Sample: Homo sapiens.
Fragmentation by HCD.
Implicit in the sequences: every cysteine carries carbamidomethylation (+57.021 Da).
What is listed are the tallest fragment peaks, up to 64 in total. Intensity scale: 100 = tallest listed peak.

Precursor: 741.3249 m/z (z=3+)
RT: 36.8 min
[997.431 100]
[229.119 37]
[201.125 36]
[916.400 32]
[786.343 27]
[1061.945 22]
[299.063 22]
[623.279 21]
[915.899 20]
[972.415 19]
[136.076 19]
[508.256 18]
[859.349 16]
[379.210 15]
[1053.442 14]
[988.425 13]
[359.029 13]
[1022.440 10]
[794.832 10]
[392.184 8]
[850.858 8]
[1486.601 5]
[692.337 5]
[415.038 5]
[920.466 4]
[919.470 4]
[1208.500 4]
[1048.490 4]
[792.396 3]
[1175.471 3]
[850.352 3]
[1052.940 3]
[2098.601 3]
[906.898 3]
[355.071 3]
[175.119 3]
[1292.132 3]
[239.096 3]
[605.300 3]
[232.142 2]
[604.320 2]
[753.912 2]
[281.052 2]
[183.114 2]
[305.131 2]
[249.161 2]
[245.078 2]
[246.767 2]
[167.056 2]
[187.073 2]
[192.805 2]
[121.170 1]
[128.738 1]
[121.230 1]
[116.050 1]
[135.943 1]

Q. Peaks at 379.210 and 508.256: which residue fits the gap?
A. The spacing of 129.046 matches glutamate (E), whose residue mass is 129.043.

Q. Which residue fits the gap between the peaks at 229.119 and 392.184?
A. The gap amounts to 163.065; the matching residue is tyrosine (Y) at residue mass 163.063.

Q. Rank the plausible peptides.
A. VEYIEREESDGEYDEFGR
ID confidence: very high, 99%

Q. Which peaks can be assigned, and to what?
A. 175.12 is y1; 232.14 is y2; 379.21 is y3; 508.26 is y4; 623.28 is y5; 786.34 is y6; 972.42 is y8; 794.83 is y13^2+; 859.35 is y14^2+; 915.90 is y15^2+; 997.43 is y16^2+; 1061.95 is y17^2+; 229.12 is b2; 392.18 is b3; 919.47 is b7; 1048.49 is b8; 850.35 is y14-H2O^2+; 906.90 is y15-H2O^2+; 988.43 is y16-H2O^2+; 1052.94 is y17-H2O^2+; 1053.44 is y17-NH3^2+; 201.13 is a2; 187.07 is int GE; 245.08 is int DE; 136.08 is imm. Y; 916.40 is y15^2+ 13C; 920.47 is b7 13C